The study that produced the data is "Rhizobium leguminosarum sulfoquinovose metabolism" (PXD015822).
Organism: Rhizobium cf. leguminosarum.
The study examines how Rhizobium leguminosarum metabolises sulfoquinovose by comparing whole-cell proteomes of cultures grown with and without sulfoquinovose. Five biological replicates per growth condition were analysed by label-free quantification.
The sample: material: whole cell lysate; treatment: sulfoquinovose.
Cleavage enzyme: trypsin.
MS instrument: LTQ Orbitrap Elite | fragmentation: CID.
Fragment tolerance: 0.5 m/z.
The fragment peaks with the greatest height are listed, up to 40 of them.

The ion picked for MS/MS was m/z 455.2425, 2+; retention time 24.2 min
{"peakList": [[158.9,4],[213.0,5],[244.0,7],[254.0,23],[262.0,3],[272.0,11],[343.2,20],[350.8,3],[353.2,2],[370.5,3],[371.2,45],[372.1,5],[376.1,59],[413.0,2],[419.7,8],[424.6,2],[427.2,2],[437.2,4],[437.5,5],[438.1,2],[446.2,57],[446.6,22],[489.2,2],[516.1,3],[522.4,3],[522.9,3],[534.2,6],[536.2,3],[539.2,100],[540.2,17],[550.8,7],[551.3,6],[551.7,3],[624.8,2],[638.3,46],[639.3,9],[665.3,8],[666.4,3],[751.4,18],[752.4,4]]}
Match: ASLVYNSR (0.99)
Modified residues: none; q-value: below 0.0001; Observed mass: 908.470 Da; Order not shown by the fragments: S7-R8
Interpreted peaks:
y4+	539.2
y3+	376.1
prec-H2O++	446.2
y5+	638.3
b4+	371.2
b3-H2O+	254.0
a4+	343.2
y6+	751.4
y4+ 13C	540.2
b3+	272.0
y5+ 13C	639.3
y7++	419.7
b5+	534.2
b4+ 13C	372.1
b2+	158.9
y6+ 13C	752.4
b5-H2O+	516.1
y2+	262.0
b4-H2O+	353.2